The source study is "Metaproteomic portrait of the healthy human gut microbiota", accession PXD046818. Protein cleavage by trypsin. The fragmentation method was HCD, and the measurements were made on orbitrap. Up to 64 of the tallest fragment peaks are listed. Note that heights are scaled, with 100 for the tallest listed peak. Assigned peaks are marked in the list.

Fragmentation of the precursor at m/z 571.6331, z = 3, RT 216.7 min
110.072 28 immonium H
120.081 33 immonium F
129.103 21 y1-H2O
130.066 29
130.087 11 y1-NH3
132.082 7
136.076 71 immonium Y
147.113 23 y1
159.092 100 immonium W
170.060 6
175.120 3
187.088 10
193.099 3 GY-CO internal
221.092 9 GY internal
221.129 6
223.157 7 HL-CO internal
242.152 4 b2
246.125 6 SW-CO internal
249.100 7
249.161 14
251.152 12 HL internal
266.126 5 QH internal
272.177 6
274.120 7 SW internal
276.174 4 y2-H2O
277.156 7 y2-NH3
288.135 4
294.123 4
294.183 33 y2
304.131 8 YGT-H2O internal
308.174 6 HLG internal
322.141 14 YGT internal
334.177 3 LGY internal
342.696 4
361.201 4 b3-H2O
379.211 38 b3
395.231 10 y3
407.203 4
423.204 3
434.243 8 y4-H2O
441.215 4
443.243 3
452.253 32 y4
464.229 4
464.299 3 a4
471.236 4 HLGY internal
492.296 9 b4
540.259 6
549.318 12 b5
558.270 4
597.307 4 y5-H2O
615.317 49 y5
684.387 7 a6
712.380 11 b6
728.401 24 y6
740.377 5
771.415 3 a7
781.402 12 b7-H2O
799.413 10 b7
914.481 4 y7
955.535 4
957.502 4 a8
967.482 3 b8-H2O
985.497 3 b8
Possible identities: {"IQHLGYSWLYGTFK": 0.99}
Formula: C84H117N19O20 | Calculated mass: 1711.8722 Da | Mass error: +3.1 ppm | Intensity explained: 83% | Backbone bonds with an ion: 12 of 13 | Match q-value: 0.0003 | Neutral mass: 1711.877 Da